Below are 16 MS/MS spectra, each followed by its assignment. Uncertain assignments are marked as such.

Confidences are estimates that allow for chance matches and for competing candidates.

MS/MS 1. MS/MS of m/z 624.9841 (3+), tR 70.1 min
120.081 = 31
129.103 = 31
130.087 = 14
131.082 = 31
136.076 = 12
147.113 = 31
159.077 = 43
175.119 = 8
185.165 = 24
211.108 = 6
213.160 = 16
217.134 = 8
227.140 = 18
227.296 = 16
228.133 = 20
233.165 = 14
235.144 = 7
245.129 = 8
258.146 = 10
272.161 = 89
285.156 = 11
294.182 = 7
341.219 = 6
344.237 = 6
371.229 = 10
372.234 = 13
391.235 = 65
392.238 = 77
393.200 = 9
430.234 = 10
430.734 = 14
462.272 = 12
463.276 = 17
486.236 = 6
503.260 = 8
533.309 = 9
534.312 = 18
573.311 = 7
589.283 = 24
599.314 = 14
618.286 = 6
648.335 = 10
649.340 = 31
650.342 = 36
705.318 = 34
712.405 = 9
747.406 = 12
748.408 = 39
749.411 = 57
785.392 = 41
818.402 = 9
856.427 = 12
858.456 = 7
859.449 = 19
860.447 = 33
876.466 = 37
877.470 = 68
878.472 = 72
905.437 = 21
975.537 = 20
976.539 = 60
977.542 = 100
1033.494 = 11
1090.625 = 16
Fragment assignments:
705.318: y6
129.103: a1
905.437: y8
599.314: b5
1033.494: y9
285.156: b2
818.402: y7
712.405: b6
503.260: y4
175.119: y1
486.236: y4-NH3
618.286: y5
Rank 1: K[+27.9949]QISNLQQSISDAEQR (low)

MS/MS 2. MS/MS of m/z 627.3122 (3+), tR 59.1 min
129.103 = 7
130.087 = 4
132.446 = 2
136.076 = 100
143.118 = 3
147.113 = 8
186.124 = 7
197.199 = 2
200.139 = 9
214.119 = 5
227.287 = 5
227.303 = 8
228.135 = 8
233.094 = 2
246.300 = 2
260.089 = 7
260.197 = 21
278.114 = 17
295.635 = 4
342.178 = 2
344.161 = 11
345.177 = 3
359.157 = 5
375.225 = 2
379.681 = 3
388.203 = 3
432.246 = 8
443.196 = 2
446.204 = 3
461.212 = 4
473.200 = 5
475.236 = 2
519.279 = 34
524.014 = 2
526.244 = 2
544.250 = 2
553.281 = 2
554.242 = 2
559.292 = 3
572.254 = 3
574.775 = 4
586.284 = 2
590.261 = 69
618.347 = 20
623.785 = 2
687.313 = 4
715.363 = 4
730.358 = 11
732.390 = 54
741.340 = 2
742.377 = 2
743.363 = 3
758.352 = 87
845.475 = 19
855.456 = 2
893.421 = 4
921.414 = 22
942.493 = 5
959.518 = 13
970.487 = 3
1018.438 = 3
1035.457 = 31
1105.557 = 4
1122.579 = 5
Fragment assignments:
136.076: imm. Y
758.352: b7
590.261: b5
732.390: y7
519.279: y5
1035.457: b9
921.414: b8
260.197: y2
618.347: y6
845.475: y8
278.114: int(YN)
959.518: y9
730.358: a7
344.161: b6^2
200.139: int(NI-CO)
147.113: y1
228.135: int(NI)
432.246: y4
129.103: y1-H2O
186.124: int(NV-CO)
260.089: int(SGD)
214.119: int(NV)
359.157: int(VSGD)
1122.579: y10
942.493: y9-NH3
687.313: b6
574.775: b10^2
461.212: b8^2
715.363: y7-NH3
1105.557: y10-NH3
893.421: a8
130.087: y1-NH3
295.635: b5^2
572.254: b5-H2O
388.203: b3
379.681: b7^2
1018.438: b9-NH3
446.204: int(PAYN)
559.292: int(PAYNI)
553.281: y10-NH3^2
475.236: b4
342.178: int(NIN)
375.225: y3
Rank 1: K[+14.0157]MNSDPAYNINVSGDIK (high)

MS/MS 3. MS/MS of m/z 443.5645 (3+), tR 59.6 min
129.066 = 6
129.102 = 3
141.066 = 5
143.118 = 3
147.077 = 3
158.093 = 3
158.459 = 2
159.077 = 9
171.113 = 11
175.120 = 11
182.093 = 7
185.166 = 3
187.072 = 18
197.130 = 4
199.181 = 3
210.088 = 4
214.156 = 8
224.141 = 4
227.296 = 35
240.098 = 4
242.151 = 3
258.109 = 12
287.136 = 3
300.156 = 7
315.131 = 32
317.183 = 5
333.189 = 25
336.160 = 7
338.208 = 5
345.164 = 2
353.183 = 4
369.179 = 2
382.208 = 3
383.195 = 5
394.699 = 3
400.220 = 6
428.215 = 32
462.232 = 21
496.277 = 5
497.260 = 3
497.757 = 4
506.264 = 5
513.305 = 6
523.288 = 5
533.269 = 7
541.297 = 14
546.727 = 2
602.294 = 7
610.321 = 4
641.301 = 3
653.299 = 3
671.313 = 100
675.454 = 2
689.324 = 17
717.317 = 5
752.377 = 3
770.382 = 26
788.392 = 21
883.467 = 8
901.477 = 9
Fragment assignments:
671.313: y7-H2O
428.215: b4
315.131: int(GEQ)
770.382: y8-H2O
333.189: y3
788.392: y8
462.232: y4
187.072: int(GE)
689.324: y7
541.297: b5
258.109: int(EQ)
171.113: b2
175.120: y1
901.477: y9
159.077: int(GT)
214.156: int(QL-CO)
883.467: y9-H2O
336.160: y7-H2O^2
602.294: y6
533.269: y5
300.156: b3
400.220: a4
513.305: a5
523.288: b5-H2O
141.066: int(S[-18.0106]A)
506.264: y10-H2O^2
240.098: int(EQ-H2O)
158.093: y1-NH3
394.699: y8^2
143.118: a2
242.151: int(QL)
345.164: y7^2
Rank 1: LGEQLVSS[-18.0106]AEGTR (moderate) / LGEQLVS[-18.0106]SAEGTR (very low)

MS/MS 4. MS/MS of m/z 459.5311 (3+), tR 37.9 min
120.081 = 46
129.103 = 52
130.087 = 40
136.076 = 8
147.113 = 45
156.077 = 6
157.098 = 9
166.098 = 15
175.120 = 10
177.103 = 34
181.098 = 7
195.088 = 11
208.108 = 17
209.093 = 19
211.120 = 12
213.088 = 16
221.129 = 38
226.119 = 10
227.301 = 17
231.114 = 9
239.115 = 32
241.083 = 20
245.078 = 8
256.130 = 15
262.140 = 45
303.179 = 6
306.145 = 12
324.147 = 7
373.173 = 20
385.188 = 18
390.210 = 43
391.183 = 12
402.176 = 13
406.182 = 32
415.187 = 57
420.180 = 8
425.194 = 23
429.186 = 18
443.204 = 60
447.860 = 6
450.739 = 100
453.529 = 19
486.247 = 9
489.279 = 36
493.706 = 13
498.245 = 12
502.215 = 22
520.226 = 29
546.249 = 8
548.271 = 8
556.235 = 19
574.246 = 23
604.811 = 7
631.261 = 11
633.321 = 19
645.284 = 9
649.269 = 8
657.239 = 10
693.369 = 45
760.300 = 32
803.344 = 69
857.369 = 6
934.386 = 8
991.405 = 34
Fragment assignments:
803.344: y7
443.204: b4
129.103: y1-H2O
120.081: imm. F
147.113: y1
262.140: y2
130.087: y1-NH3
991.405: y9
239.115: b2
520.226: y4
425.194: b4-H2O
574.246: b5
502.215: y4-H2O
373.173: y3-H2O
453.529: prec-H2O^3
556.235: b5-H2O
429.186: b8^2
213.088: int(T[-18.0106]E)
402.176: y7^2
493.706: b9^2
211.120: a2
306.145: int(TFG)
391.183: y3
631.261: y5-H2O
645.284: b6
245.078: int(ED)
649.269: y5
934.386: y8
546.249: a5
420.180: b8-H2O^2
857.369: b8
Rank 1: HTFGMAT[-18.0106]EEEDK (high)

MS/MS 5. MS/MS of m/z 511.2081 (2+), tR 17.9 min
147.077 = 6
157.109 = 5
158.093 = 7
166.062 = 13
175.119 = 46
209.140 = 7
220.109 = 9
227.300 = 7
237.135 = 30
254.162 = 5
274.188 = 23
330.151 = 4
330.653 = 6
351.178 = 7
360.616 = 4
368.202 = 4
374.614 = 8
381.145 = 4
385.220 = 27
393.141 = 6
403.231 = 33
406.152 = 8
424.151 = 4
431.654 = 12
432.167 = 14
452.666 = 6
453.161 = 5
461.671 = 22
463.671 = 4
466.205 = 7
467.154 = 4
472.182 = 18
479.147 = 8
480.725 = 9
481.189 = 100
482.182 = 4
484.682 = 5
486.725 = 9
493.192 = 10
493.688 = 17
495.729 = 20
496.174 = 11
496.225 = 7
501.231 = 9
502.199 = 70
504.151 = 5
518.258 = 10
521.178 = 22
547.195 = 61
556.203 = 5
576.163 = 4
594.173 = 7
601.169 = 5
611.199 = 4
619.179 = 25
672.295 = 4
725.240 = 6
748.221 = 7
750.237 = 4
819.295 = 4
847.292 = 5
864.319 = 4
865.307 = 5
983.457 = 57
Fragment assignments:
502.199: prec-H2O^2
175.119: y1
403.231: y3
237.135: b2
385.220: y3-H2O
619.179: b5
274.188: y2
461.671: y7^2
518.258: y4
501.231: y4-NH3
374.614: b6^2
351.178: b3
158.093: y1-NH3
748.221: b6
209.140: a2
452.666: y7-H2O^2
393.141: y6^2
601.169: b5-H2O
453.161: y7-NH3^2
157.109: y1-H2O
504.151: b4
847.292: b7
424.151: b7^2
819.295: a7
Rank 1: VHNDDEVR, carrying a potassium ion in place of a proton (+37.956 Da) at an undetermined site (high)

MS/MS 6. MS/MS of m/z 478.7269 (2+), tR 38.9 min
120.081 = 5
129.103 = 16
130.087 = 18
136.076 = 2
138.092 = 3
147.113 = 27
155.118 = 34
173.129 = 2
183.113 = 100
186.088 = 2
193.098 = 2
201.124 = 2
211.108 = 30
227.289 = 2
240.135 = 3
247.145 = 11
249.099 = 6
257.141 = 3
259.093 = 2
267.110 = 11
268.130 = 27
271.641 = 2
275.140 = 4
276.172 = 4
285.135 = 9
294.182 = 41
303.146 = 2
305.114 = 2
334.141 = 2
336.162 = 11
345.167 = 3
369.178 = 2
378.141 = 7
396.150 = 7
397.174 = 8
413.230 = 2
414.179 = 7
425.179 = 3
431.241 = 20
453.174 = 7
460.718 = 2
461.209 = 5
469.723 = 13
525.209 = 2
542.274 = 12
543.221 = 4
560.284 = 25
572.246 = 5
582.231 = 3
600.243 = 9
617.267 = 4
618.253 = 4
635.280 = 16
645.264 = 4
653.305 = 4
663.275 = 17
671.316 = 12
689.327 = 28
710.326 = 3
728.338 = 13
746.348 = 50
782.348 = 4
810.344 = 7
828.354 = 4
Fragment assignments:
183.113: a2
746.348: y6
294.182: y2
211.108: b2
689.327: y5
147.113: y1
268.130: b3
560.284: y4
431.241: y3
130.087: y1-NH3
663.275: b6
635.280: a6
129.103: y1-H2O
469.723: prec-H2O^2
728.338: y6-H2O
542.274: y4-H2O
671.316: y5-H2O
336.162: y5-H2O^2
267.110: int(EH)
285.135: int(HF)
397.174: b4
396.150: int(EEH)
810.344: b7
453.174: int(GEEH)
378.141: int(EEH-H2O)
414.179: int(EHF)
249.099: int(EH-H2O)
120.081: imm. F
782.348: a7
276.172: y2-H2O
543.221: int(EEHF)
645.264: b6-H2O
257.141: int(HF-CO)
240.135: a3
345.167: y5^2
193.098: b2-H2O
369.178: a4
271.641: y4-H2O^2
413.230: y3-H2O
259.093: int(EE)
Rank 1: D[-18.0106]LGEEHFK (high)
Protein match: Albumin (ALB, P02769)

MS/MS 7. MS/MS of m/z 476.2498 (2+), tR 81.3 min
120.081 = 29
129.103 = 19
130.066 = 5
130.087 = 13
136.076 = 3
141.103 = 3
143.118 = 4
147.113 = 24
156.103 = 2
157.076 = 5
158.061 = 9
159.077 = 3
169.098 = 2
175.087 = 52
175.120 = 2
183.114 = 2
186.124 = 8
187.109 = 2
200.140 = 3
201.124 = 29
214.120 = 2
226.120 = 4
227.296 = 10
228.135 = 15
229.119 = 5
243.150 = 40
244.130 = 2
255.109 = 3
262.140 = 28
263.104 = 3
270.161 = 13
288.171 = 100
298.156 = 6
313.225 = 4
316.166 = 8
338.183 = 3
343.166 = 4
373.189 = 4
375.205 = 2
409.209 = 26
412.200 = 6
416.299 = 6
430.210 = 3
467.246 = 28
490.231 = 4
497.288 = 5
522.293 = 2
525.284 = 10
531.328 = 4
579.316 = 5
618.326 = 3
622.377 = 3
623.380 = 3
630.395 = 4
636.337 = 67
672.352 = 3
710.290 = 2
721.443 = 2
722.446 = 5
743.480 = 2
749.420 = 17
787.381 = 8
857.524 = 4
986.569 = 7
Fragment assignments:
288.171: a2
636.337: y6
175.087: a1
120.081: imm. F
467.246: prec-H2O^2
262.140: y2
409.209: y3
147.113: y1
129.103: y1-H2O
749.420: y7
228.135: int(LGG)
130.087: y1-NH3
525.284: b5-H2O
316.166: b2
787.381: b7-H2O
412.200: b4-H2O
298.156: b2-H2O
579.316: y5
373.189: b3
672.352: b6-H2O
430.210: b4
263.104: int(FD)
618.326: y6-H2O
375.205: int(GGIF)
522.293: y4
244.130: y2-H2O
Rank 1: W[+15.9949]LGGIFDK (high)

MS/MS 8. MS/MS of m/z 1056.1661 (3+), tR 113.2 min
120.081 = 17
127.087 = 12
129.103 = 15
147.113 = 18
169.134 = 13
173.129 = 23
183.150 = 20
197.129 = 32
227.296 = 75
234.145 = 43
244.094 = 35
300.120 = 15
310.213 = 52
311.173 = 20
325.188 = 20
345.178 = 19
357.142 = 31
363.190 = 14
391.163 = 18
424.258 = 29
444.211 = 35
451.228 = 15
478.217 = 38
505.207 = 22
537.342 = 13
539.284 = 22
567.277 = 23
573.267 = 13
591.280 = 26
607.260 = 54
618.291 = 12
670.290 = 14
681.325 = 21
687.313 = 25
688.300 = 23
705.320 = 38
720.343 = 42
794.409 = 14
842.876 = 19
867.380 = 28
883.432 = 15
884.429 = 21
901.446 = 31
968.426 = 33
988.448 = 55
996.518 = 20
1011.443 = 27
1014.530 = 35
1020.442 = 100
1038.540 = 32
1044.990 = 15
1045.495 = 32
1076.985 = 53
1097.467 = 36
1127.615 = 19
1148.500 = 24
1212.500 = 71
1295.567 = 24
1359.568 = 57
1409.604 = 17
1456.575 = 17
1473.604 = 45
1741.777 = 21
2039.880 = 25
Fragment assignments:
1020.442: y18^2
1212.500: y10
1359.568: y11
988.448: y18-CH4SO^2
607.260: y5
1076.985: y19^2
310.213: int(PVI)
1473.604: y12
234.145: y2
720.343: y6
705.320: b6
478.217: y4
1097.467: y9
444.211: b4
244.094: int(NE)
1014.530: b9
968.426: y8
1045.495: y19-CH4SO^2+i
197.129: int(PV)
901.446: b8
357.142: int(PSN[+0.9840]G)
424.258: int(NPVI)
867.380: y7
1011.443: y18-H2O^2
591.280: b5
2039.880: y18
687.313: b6-H2O
1148.500: y10-CH4SO
1295.567: y11-CH4SO
567.277: int(PSN[+0.9840]GPL)
688.300: b6-NH3
173.129: a2
505.207: int(NEFN)
311.173: int(NPV)
996.518: b9-H2O
325.188: int(PLN)
345.178: y3-H2O
1127.615: b10
147.113: y1
391.163: int(NEF)
120.081: imm. F
1456.575: y12-NH3
1409.604: y12-CH4SO
1044.990: y19-CH4SO^2
883.432: b8-H2O
129.103: y1-H2O
300.120: int(PSN[+0.9840])
363.190: y3
169.134: int(PV-CO)
573.267: b5-H2O
Rank 1: TVNEFNPVIIPSN[+0.9840]GPLNFDETM[+15.9949]IEDESK (high)

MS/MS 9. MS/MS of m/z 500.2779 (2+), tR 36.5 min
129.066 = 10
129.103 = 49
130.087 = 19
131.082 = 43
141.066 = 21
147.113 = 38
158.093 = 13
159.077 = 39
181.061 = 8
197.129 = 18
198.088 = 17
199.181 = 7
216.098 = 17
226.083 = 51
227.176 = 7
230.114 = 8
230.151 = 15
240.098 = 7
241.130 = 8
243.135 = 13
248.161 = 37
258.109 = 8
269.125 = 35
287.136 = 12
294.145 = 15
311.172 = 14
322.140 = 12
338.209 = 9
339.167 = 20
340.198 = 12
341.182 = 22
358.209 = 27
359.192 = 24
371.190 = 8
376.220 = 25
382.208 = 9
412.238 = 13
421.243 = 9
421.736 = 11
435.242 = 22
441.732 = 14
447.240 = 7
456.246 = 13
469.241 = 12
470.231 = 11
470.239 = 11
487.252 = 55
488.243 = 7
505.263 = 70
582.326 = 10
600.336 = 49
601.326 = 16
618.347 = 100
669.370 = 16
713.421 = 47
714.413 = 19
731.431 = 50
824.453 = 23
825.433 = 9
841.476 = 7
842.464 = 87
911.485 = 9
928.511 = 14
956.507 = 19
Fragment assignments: -
Rank 1: unknown

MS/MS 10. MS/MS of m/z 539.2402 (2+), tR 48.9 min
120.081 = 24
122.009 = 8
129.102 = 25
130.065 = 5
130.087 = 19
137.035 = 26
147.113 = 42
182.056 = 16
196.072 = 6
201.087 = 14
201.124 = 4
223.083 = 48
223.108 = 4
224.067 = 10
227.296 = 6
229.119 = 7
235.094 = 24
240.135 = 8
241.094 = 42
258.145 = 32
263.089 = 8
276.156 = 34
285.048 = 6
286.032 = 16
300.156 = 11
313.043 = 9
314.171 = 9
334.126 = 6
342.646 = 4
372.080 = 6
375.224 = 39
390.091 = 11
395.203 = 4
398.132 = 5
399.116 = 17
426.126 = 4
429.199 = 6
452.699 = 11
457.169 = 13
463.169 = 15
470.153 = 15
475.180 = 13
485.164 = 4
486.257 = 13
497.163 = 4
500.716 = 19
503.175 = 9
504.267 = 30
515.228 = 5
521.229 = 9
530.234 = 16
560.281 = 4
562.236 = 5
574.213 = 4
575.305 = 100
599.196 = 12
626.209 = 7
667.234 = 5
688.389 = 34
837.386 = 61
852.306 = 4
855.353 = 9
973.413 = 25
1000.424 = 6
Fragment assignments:
575.305: y5
837.386: y7
223.083: b2-H2O
241.094: b2
147.113: y1
375.224: y3
276.156: y2
688.389: y6
258.145: y2-H2O
504.267: y4
129.102: y1-H2O
973.413: y8-NH3
235.094: int(C[+45.9877]I-CO)
130.087: y1-NH3
530.234: prec-H2O^2
463.169: int(C[+45.9877]IAE)
201.087: int(AE)
475.180: a4
486.257: y4-H2O
390.091: b3
300.156: int(AEV)
314.171: int(IAE)
503.175: b4
263.089: int(C[+45.9877]I)
229.119: int(EV)
372.080: b3-H2O
334.126: int(C[+45.9877]IA)
429.199: int(AEVE)
574.213: b5
201.124: int(EV-CO)
485.164: b4-H2O
Rank 1: SH[+15.9949]C[+45.9877]IAEVEK (moderate)

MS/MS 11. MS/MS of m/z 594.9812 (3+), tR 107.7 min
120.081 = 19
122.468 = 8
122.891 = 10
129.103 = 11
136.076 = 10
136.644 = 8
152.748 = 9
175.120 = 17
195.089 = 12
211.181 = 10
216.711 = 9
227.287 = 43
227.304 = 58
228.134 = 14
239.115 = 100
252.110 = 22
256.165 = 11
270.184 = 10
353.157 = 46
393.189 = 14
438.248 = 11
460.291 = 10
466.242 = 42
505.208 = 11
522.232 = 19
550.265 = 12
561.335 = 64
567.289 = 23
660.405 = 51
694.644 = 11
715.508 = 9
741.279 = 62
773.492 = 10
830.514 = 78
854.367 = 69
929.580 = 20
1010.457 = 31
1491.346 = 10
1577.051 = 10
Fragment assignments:
830.514: y8
854.367: b8
561.335: y5
741.279: b7
660.405: y6
1010.457: b10
252.110: b2
929.580: y9
175.120: y1
460.291: y4
773.492: y7
270.184: int(LVG)
Rank 1: NHN[+0.9840]STDALVGLVTTLAR (high)

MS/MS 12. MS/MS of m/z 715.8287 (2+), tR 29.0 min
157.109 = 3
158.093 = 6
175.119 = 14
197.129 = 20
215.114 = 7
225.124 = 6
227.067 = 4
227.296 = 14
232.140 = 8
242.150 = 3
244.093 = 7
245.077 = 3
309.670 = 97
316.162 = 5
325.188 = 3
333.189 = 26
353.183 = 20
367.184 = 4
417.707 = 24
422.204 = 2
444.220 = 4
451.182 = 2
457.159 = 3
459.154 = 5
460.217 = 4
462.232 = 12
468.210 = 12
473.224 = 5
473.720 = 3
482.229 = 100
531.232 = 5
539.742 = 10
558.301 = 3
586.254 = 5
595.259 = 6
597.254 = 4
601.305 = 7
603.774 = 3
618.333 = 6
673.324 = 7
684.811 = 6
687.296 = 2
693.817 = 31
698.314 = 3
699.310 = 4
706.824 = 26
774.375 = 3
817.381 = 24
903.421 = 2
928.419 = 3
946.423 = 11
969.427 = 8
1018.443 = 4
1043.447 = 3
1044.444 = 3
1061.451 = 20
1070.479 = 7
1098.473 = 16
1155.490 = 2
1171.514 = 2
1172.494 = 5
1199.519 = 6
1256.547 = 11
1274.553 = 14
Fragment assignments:
482.229: y8^2
706.824: prec-H2O^2
333.189: y3
817.381: y7-NH3
417.707: y7^2
353.183: b3
1061.451: y9-NH3
197.129: a2
1098.473: b9
175.119: y1
462.232: y4
468.210: b4
946.423: y8-NH3
1256.547: b11
539.742: y9^2
232.140: y2
969.427: b8
244.093: int(QD)
601.305: y5-NH3
215.114: y2-NH3
1070.479: a9
1199.519: b10
595.259: y10-NH3^2
158.093: y1-NH3
618.333: y5
225.124: b2
473.224: y8-H2O^2
316.162: y3-NH3
531.232: y9-NH3^2
227.067: int(DE-H2O)
597.254: b5
444.220: y4-H2O
367.184: y6^2
603.774: y10^2
157.109: y1-H2O
325.188: a3
242.150: int(IQ)
473.720: y8-NH3^2
245.077: int(DE)
451.182: b4-NH3
Rank 1: [-18.0106]-EIQDETDRETGR (moderate)

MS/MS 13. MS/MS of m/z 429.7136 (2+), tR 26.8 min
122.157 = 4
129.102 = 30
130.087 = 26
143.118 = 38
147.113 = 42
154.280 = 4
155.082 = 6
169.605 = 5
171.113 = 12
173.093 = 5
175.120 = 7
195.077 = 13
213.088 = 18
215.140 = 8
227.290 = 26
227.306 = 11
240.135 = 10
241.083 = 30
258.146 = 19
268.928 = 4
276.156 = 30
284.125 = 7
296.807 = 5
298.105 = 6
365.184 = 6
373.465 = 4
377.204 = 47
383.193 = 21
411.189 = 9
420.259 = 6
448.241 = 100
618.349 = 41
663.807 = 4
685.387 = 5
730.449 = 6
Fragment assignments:
448.241: y4
377.204: y3
147.113: y1
618.349: y6
143.118: int(GL-CO)
276.156: y2
129.102: y1-H2O
241.083: b2
130.087: y1-NH3
383.193: a4
258.146: y2-H2O
213.088: a2
171.113: int(GL)
411.189: b4
298.105: b3
155.082: int(AT-H2O)
173.093: int(AT)
Rank 1: [-18.0106]-EEGLATEK (moderate)

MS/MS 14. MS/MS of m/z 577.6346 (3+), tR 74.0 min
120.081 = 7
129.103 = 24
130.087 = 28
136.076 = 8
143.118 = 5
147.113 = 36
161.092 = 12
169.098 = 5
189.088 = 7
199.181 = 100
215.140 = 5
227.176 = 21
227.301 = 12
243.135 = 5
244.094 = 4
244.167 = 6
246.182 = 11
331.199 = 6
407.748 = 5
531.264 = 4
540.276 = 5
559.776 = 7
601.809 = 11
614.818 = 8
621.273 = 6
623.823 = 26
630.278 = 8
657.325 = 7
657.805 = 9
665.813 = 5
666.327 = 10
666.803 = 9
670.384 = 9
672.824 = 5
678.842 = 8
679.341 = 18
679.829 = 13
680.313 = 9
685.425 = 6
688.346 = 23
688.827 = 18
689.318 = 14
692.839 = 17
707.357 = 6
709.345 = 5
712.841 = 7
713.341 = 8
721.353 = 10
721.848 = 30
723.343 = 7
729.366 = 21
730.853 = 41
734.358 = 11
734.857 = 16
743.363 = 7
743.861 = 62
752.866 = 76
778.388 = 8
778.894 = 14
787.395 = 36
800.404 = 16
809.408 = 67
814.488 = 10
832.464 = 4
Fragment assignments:
199.181: a2
752.866: y14^2
809.408: y15^2
743.861: y14-H2O^2
147.113: y1
130.087: y1-NH3
129.103: y1-H2O
688.346: y13^2
227.176: b2
679.341: y13-H2O^2
800.404: y15-H2O^2
679.829: y13-NH3^2
246.182: y2
670.384: y6
169.098: int(AP)
243.135: int(IE)
215.140: int(IT)
Rank 1: IIEEGPITVAPPETVK, carrying a calcium ion in place of two protons (+37.947 Da) at an undetermined site (low) / LISNEAASIRSSSMHK (very low)

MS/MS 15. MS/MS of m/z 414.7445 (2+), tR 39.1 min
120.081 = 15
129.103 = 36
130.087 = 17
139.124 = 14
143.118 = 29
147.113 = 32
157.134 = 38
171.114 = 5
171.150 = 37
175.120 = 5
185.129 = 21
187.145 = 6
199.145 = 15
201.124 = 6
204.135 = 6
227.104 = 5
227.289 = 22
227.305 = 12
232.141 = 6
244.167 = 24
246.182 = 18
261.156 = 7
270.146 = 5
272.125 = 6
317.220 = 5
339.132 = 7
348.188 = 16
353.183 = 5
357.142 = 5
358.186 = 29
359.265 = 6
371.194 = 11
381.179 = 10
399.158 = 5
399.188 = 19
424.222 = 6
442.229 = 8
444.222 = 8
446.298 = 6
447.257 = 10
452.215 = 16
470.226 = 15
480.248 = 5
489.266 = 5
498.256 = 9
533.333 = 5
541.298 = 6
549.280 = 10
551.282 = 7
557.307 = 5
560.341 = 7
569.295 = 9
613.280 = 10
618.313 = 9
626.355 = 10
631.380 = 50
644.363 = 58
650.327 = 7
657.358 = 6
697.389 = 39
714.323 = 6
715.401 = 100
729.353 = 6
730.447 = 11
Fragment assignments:
715.401: y7
644.363: y6
697.389: y7-H2O
157.134: a2
129.103: y1-H2O
147.113: y1
185.129: b2
399.188: int(E[-18.0106]SSL)
246.182: y2
130.087: y1-NH3
452.215: b5-H2O
470.226: b5
626.355: y6-H2O
442.229: a5
359.265: y3
446.298: y4
357.142: int(AE[-18.0106]SS)
533.333: y5
Rank 1: IAE[-18.0106]SSLVK (moderate) / IAES[-18.0106]SLVK (very low)

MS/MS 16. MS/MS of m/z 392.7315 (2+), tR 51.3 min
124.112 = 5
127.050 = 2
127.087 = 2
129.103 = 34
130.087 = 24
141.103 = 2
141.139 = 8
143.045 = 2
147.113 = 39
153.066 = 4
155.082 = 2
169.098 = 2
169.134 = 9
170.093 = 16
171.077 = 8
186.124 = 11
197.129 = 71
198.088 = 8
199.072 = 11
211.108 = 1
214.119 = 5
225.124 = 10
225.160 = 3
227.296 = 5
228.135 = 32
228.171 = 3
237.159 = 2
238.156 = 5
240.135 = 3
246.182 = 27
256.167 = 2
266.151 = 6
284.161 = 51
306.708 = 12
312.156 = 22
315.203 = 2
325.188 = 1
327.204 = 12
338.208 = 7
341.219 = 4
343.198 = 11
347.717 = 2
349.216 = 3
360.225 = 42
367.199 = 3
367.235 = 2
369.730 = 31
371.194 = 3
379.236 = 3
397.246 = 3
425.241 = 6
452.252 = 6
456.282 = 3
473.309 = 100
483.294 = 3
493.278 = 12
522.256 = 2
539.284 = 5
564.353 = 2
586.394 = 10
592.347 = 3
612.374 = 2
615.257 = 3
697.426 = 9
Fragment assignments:
473.309: y4
197.129: int(T[-18.0106]L)
284.161: a3
360.225: y3
147.113: y1
129.103: y1-H2O
228.135: int(IN)
246.182: y2
130.087: y1-NH3
312.156: b3
327.204: int(INV)
186.124: int(NV-CO)
343.198: y3-NH3
199.072: b2
586.394: y5
169.134: int(T[-18.0106]L-CO)
171.077: a2
425.241: b4
214.119: int(NV)
539.284: b5
341.219: int(LIN)
228.171: y2-H2O
456.282: y4-NH3
397.246: a4
522.256: b5-NH3
237.159: y4^2
Rank 1: DT[-18.0106]LINVK (low) / D[-18.0106]TLINVK (very low)

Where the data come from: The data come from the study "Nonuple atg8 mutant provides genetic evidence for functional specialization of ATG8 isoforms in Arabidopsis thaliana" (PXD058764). Source organism: Arabidopsis thaliana. Recorded for this sample: strain: Col-0; material: seedlings, 7-day-old; extract: streptavidin pull-down of biotinylated proteins, on-bead trypsin digest. Digestion protease: trypsin. Acquisition details: instrument Orbitrap Exploris 480, fragmentation HCD.